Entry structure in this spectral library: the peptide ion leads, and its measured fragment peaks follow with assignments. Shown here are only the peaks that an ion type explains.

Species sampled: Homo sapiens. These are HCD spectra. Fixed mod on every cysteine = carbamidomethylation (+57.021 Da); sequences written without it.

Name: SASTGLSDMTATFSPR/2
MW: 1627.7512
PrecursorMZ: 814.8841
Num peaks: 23
120.081 270 immonium F
131.082 244 a2
159.077 265 b2
175.119 93 y1
201.124 77 int LS
228.098 314 b3-H2O
246.108 160 b3
255.145 79 y2-NH3
258.147 74 int GLS
272.171 254 y2
359.204 297 y3
386.167 188 b5-H2O
499.252 81 b6-H2O
506.272 176 y4
607.321 290 y5
678.355 259 y6
779.408 440 y7
910.447 423 y8
1025.464 351 y9
1112.505 999 y10
1225.598 65 y11
1282.607 432 y12
1383.671 94 y13
Reliability: 99%

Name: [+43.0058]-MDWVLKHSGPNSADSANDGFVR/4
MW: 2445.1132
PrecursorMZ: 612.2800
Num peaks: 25
120.081 113 immonium F
175.120 210 y1
274.189 198 y2
421.259 159 y3
478.280 999 y4
593.307 521 y5
654.802 354 b11^2+
689.315 643 b12-H2O^2+
698.319 524 b12^2+
707.351 956 y6
724.831 246 b13-H2O^2+
733.836 184 b13^2+
734.342 199 b13^2+ iso1
761.360 154 y7-NH3
778.391 146 y7
782.344 103 b14-H2O^2+
782.843 175 b14-NH3^2+
791.351 743 b14^2+
825.862 614 b15-H2O^2+
834.868 399 b15^2+
848.394 105 y8-NH3
861.393 158 b16-H2O^2+
865.428 170 y8
870.387 153 b16^2+
980.445 188 y9
Reliability: 90%